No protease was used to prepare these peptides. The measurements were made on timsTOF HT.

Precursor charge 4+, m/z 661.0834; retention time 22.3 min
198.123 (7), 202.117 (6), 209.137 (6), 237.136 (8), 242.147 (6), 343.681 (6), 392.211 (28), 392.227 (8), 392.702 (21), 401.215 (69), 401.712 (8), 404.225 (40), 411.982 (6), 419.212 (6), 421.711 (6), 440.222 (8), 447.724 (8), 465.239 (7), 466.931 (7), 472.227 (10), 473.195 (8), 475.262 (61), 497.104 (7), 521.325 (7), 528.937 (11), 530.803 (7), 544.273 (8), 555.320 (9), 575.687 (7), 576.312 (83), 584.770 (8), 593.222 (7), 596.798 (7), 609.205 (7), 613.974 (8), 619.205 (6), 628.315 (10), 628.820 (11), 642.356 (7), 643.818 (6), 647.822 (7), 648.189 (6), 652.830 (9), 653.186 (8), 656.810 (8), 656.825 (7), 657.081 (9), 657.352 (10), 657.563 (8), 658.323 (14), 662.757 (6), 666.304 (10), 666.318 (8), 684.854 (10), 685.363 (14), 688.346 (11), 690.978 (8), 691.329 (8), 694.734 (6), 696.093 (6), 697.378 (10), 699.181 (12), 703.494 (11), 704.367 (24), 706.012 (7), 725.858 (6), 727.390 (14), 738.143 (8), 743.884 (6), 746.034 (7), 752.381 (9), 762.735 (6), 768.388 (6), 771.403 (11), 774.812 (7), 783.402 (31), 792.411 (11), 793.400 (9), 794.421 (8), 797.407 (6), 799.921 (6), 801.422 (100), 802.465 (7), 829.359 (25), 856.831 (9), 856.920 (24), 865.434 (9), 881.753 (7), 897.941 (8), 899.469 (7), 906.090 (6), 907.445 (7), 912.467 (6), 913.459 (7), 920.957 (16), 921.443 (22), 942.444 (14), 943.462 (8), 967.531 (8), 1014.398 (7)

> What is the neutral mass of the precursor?
A neutral mass of 2640.304 Da follows from (m/z − 1.00728) × 4.

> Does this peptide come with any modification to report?
No, none.

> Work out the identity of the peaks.
a2 at 209.14; b2 at 237.14; y7-H2O^2 at 343.68; y8-H2O^2 at 392.21; y8-NH3^2 at 392.70; y8^2 at 401.22; y4 at 404.23; b10^3 at 419.21; y9^2 at 465.24; int. QSEQ at 473.20; y5 at 475.26; y6 at 576.31; b10^2 at 628.32; b10^2 isotope at 628.82; p-NH3^4 at 656.83; p-NH3^4 isotope at 657.08; b5 at 666.30; b11^2 at 684.85; y7 at 704.37; y8-H2O at 783.40; b13^2 at 792.41; y8 at 801.42; b6 at 829.36; b14^2 at 856.92; y9-NH3 at 912.47; b15^2 at 920.96; b7 at 942.44

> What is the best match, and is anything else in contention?
VHNWEYLGKQLQSEQPQTAAARS (99%)

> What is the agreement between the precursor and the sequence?
Compared with the calculated m/z (661.0834), the error amounts to 0.0 ppm.

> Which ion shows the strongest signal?
m/z 801.422 is identified as y8, representing the last 8 residues (PQTAAARS), charge 1+.

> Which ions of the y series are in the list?
y4, y5, y6, y7, y8 and y9.